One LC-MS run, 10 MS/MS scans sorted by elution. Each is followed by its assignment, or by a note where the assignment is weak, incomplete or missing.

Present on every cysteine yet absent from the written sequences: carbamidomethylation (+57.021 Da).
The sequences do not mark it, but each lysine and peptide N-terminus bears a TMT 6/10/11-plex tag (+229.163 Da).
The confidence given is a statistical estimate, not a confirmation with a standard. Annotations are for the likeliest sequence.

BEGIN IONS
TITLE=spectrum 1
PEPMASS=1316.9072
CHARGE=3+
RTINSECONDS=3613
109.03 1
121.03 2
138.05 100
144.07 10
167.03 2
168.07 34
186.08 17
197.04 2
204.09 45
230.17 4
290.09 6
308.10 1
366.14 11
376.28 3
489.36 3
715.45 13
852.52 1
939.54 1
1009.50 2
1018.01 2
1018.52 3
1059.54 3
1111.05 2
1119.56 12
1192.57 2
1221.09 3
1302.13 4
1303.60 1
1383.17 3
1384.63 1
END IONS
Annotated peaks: [(376.28, "y(1) +K"), (489.36, "y(2) +L"), (715.45, "y(4) +PE"), (852.52, "y(5) +H"), (939.54, "y(6) +S"), (138.05, "HexNAc fragment"), (144.07, "HexNAc fragment"), (168.07, "HexNAc-2H2O"), (186.08, "HexNAc-H2O"), (204.09, "HexNAc"), (290.09, "NeuGc-H2O"), (308.10, "NeuGc"), (366.14, "HexHexNAc"), (1018.01, "Y0++"), (1119.56, "Y1++"), (1192.57, "Y1+Fuc++"), (1221.09, "Y2++"), (1302.13, "Y3++"), (1383.17, "Y4++"), (230.17, "tag ion")]
Possible peptides:
- GEN[+1913.6770]FSCTASHPELK (confidence 90%)
Error: -0.5 ppm
Explained intensity: 93%

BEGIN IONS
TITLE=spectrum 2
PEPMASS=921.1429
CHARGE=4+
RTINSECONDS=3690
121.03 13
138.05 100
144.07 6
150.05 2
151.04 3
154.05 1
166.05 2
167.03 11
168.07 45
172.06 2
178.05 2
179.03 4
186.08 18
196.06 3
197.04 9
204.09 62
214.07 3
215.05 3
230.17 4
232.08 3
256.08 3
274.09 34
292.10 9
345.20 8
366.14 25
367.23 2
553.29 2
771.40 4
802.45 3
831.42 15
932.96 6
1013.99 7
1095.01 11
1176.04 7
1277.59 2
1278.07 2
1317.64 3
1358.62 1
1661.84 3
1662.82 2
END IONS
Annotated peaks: none made
Possible peptides: not identified

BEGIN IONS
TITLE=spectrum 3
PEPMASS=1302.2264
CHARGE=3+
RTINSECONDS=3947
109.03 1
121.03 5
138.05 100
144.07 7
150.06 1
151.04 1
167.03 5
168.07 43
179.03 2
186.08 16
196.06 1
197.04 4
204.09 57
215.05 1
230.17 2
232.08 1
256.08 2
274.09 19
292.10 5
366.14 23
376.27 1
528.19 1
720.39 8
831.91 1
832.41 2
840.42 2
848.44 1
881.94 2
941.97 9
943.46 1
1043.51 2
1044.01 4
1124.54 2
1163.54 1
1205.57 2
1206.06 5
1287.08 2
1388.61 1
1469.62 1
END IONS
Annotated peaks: [(376.27, "y(1) +K"), (720.39, "y(4) +PSC"), (848.44, "y(5) +Q"), (832.41, "b(6)"), (943.46, "b(7)-NH3"), (138.05, "HexNAc fragment"), (144.07, "HexNAc fragment"), (168.07, "HexNAc-2H2O"), (186.08, "HexNAc-H2O"), (204.09, "HexNAc"), (366.14, "HexHexNAc"), (528.19, "Hex2HexNAc"), (840.42, "Y0++"), (941.97, "Y1++"), (1043.51, "Y2++"), (1124.54, "Y3++"), (1205.57, "Y4++"), (230.17, "tag ion"), (1044.01, "Y2++ 13C"), (1206.06, "Y4++ 13C")]
Possible peptides:
- SGNWSAQPSCK with an N-glycan of about 2223 Da, composition not settled, taking the precursor as the M+2 isotope peak (confidence 90%)

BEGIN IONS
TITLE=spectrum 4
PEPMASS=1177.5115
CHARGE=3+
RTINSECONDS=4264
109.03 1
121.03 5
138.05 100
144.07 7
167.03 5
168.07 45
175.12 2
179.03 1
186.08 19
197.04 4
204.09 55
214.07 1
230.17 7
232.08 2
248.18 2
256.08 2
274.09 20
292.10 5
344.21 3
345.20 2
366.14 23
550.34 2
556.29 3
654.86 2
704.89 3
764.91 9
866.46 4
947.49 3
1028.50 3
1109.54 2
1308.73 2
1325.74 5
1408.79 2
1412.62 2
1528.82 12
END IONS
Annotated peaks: [(550.34, "y(3) +SSK"), (345.20, "b(1) +D"), (138.05, "HexNAc fragment"), (144.07, "HexNAc fragment"), (168.07, "HexNAc-2H2O"), (186.08, "HexNAc-H2O"), (204.09, "HexNAc"), (274.09, "NeuAc-H2O"), (292.10, "NeuAc"), (366.14, "HexHexNAc"), (764.91, "Y1++"), (866.46, "Y2++"), (947.49, "Y3++"), (1028.50, "Y4++"), (1109.54, "Y5++"), (1325.74, "Y0"), (1528.82, "Y1"), (230.17, "tag ion")]
Possible peptides:
- DFVN[+2204.7724]ASSK (confidence 90%)
Error: +0.3 ppm
Explained intensity: 88%
Source protein: Serpin domain-containing protein (SERPIND1, A0ABI8AET7)

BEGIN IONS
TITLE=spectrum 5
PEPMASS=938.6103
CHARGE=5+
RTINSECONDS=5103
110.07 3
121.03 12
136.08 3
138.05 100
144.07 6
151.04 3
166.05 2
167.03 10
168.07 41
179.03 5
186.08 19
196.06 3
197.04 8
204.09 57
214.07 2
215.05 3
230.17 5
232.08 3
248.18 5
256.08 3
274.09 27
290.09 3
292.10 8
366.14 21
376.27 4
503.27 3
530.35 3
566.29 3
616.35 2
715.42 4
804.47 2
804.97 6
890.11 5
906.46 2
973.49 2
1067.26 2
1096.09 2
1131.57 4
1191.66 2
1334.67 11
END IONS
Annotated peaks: none made
Possible peptides: unidentified

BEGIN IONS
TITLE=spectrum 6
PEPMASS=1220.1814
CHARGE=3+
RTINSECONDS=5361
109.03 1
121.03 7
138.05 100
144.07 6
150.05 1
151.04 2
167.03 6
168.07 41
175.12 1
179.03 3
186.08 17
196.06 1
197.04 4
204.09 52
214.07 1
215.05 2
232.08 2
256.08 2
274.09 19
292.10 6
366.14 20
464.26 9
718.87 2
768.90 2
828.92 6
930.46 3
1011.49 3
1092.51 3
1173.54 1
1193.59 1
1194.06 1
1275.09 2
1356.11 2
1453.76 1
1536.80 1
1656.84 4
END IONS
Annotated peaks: none made
Possible peptides: no confident match

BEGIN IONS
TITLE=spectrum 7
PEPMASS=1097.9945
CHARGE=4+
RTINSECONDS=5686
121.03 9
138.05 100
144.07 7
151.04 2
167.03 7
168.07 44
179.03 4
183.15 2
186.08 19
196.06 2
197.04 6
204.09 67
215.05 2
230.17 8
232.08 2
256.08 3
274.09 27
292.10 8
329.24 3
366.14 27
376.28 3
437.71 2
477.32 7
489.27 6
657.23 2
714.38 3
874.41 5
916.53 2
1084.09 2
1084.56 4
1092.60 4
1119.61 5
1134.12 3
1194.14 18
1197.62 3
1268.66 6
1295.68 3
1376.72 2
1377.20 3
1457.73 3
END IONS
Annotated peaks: [(376.28, "y(1) +K"), (477.32, "y(2) +T"), (916.53, "y(6)"), (329.24, "b(1) +V"), (489.27, "b(2) +C"), (714.38, "b(4) +PQ"), (874.41, "b(5) +C"), (1197.62, "b(8) +PLL"), (1268.66, "b(9) +A"), (138.05, "HexNAc fragment"), (144.07, "HexNAc fragment"), (168.07, "HexNAc-2H2O"), (186.08, "HexNAc-H2O"), (204.09, "HexNAc"), (274.09, "NeuAc-H2O"), (292.10, "NeuAc"), (366.14, "HexHexNAc"), (657.23, "HexHexNAcNeuAc"), (1092.60, "Y0++"), (1194.14, "Y1++"), (1295.68, "Y2++"), (1457.73, "Y4++"), (230.17, "tag ion")]
Possible peptides:
- VCPQCPLLAPLN[+2204.7724]DTK (confidence 90%)
Error: -1.9 ppm
Explained intensity: 86%
Source protein: Alpha-2-HS-glycoprotein (AHSG, A0ABI7YYG7)

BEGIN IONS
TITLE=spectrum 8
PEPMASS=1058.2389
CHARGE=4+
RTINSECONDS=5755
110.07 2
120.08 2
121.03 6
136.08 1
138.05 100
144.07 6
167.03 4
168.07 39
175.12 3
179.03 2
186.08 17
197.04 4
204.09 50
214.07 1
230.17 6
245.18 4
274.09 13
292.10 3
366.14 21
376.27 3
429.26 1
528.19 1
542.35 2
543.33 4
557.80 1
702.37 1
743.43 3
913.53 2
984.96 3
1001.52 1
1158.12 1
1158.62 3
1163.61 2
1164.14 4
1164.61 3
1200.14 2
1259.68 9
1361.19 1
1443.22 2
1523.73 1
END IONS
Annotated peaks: [(175.12, "y(1) +R"), (543.33, "y(5)"), (743.43, "y(7) +SL"), (913.53, "y(9) +GL"), (429.26, "b(3) +AGA"), (542.35, "b(4) +L"), (702.37, "b(5) +C"), (138.05, "HexNAc fragment"), (144.07, "HexNAc fragment"), (168.07, "HexNAc-2H2O"), (186.08, "HexNAc-H2O"), (204.09, "HexNAc"), (274.09, "NeuAc-H2O"), (292.10, "NeuAc"), (366.14, "HexHexNAc"), (528.19, "Hex2HexNAc"), (1158.12, "Y0++"), (1259.68, "Y1++"), (1361.19, "Y2++"), (230.17, "tag ion"), (1158.62, "Y0++ 13C")]
Possible peptides:
- AGALCLSN[+1913.6770]DTGLGLSLPASLR with an M+1 precursor (confidence 90%)
Explained intensity: 85%
Source protein: Alpha-2-macroglobulin (A2M, A0ABI7YCN6)

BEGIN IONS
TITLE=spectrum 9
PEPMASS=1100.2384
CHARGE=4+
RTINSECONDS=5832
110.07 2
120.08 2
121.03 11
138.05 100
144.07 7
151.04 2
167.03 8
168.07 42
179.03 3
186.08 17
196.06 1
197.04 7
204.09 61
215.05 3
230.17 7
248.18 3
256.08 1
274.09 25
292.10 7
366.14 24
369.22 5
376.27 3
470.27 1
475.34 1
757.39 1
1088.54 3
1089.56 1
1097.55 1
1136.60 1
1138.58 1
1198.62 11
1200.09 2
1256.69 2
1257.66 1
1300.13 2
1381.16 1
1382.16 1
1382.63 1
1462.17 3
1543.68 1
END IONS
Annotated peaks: [(369.22, "y(3) +PPR"), (470.27, "y(4) +T"), (757.39, "y(6) +TW"), (1256.69, "y(11)"), (138.05, "HexNAc fragment"), (144.07, "HexNAc fragment"), (168.07, "HexNAc-2H2O"), (186.08, "HexNAc-H2O"), (204.09, "HexNAc"), (274.09, "NeuAc-H2O"), (292.10, "NeuAc"), (366.14, "HexHexNAc"), (1198.62, "Y1++"), (1381.16, "Y3++"), (120.08, "F immonium"), (230.17, "tag ion")]
Possible peptides:
- FTN[+2204.7724]ETDSTVIVTWTPPR (confidence 90%)
Error: +4.6 ppm
Explained intensity: 83%
Source protein: Fibronectin (FN1, A0ABI7ZUC0)

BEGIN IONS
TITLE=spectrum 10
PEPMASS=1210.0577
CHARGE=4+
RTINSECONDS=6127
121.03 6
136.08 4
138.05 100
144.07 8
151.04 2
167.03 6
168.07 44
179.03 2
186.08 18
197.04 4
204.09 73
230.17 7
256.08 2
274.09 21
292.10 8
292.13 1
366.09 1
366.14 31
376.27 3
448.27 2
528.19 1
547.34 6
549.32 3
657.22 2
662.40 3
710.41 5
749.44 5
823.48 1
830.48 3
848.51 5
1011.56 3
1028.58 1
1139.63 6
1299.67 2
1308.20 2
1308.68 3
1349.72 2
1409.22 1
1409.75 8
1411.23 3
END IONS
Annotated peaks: [(376.27, "y(1) +K"), (547.34, "y(3) +GN"), (710.41, "y(4) +Y"), (823.48, "y(5) +I"), (448.27, "b(2) +FA"), (549.32, "b(3) +T"), (662.40, "b(4) +L"), (749.44, "b(5) +S"), (848.51, "b(6) +V"), (1011.56, "b(7) +Y"), (1139.63, "b(8) +Q"), (830.48, "b(6)-H2O"), (138.05, "HexNAc fragment"), (144.07, "HexNAc fragment"), (168.07, "HexNAc-2H2O"), (186.08, "HexNAc-H2O"), (204.09, "HexNAc"), (274.09, "NeuAc-H2O"), (292.10, "NeuAc"), (366.14, "HexHexNAc"), (528.19, "Hex2HexNAc"), (657.22, "HexHexNAcNeuAc"), (1308.20, "Y0++"), (1409.75, "Y1++"), (292.13, "int YQ"), (136.08, "Y immonium"), (230.17, "tag ion")]
Possible peptides:
- FATLSVYQPLAGNNSIYGNK carrying about 2222 Da of N-glycan of unsettled composition (confidence 90%)

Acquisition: Species of origin: Felis catus. The study looks for serum protein biomarkers of feline primary cardiomyopathy with congestive heart failure. Serum from cats with cardiomyopathy and congestive heart failure, cats with asymptomatic cardiomyopathy and healthy cats was compared by TMT-based quantitative proteomics. Each run is a TMT sixplex pool of five samples plus a pooled internal standard. The sample: material: serum. Proteolysis was carried out with trypsin. Instrument = Q Exactive.